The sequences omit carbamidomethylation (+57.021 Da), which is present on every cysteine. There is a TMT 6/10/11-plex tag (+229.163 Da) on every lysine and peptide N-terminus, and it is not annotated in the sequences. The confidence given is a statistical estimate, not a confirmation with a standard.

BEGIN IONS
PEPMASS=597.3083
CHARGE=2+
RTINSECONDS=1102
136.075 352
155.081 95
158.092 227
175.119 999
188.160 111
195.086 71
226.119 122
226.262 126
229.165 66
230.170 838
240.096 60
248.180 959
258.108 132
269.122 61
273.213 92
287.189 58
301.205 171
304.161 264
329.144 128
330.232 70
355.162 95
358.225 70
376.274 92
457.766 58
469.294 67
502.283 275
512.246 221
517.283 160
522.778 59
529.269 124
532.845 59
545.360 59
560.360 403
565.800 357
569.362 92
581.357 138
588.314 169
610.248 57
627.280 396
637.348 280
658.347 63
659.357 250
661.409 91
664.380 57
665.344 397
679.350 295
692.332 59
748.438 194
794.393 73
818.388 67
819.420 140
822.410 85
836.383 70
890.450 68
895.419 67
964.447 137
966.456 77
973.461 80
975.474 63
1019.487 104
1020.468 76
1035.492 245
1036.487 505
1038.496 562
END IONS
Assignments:
175.12 y1+
304.16 y2+
529.27 y5+
692.33 y6+
836.38 y8+
287.19 b1+
358.23 b2+
502.28 b4+
665.34 b5+
819.42 b7+
890.45 b8+
1019.49 b9+
158.09 y1-NH3+
512.25 y5-NH3+
818.39 y8-H2O+
330.23 a2+
637.35 a5+
226.12 internal PGA
240.10 internal GAE-H2O
258.11 internal GAE
136.08 imm(Y)
230.17 intact tag
Peptide matches:
- GASGYPGAER (high)
Modifications: only the fixed ones
Molecular formula: C48[13C]4H81N14[15N]O17
Calculated monoisotopic mass: 1192.6039 Da
Error: -1.6 ppm
Matched intensity: 41%
Bonds covered: 7 of 9
From protein: Zinc finger protein 738 (ZNF738, Q8NE65)
Residues: 13-22
Taxon: Homo sapiens
Order not shown by the fragments: S3-G4, P6-G7

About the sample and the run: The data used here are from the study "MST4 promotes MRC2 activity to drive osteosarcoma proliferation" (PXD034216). Sample: Homo sapiens. Sample details: strain: SaOS-2; material: osteosarcoma cells; tmt mix: MST4 overexpression and empty vector control, three replicates each. The enzyme used for digestion was trypsin. The peptide ions were fragmented by HCD; the mass spectrometer was Orbitrap Fusion.